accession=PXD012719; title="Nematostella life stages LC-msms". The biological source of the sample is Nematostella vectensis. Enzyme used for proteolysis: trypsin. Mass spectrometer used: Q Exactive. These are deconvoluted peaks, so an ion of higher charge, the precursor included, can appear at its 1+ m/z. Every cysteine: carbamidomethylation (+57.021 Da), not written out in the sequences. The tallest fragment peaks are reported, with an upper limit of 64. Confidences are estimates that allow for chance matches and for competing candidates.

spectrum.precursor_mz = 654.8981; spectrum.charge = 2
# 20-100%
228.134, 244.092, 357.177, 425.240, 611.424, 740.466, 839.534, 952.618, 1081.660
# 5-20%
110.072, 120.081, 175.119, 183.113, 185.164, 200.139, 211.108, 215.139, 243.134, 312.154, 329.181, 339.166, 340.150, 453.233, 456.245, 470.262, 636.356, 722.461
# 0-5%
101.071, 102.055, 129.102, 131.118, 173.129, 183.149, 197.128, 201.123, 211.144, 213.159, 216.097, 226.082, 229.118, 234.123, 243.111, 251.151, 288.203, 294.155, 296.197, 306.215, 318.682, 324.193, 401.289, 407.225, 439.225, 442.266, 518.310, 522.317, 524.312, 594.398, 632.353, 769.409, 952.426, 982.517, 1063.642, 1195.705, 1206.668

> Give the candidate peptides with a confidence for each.
1. LNELVEPLLIR | 0.99

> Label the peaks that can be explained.
175.119 -> y1; 288.203 -> y2; 401.289 -> y3; 611.424 -> y5; 306.215 -> y5²⁺; 740.466 -> y6; 839.534 -> y7; 952.618 -> y8; 1081.660 -> y9; 1195.705 -> y10; 228.134 -> b2; 357.177 -> b3; 470.262 -> b4; 594.398 -> y5-NH3; 722.461 -> y6-H2O; 1063.642 -> y9-H2O; 211.108 -> b2-NH3; 339.166 -> b3-H2O; 340.150 -> b3-NH3; 453.233 -> b4-NH3; 200.139 -> a2; 329.181 -> a3; 442.266 -> a4; 183.149 -> int PL-CO; 185.164 -> int LV-CO; 201.123 -> int VE-CO; 211.144 -> int PL; 213.159 -> int LV; 215.139 -> int EL-CO; 216.097 -> int NE-CO; 226.082 -> int NE-H2O; 229.118 -> int VE; 243.134 -> int EL; 244.092 -> int NE; 456.245 -> int NELV; 102.055 -> imm E

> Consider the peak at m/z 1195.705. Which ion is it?
m/z 1195.705 = y10; the last 10 residues (NELVEPLLIR), charge 1+.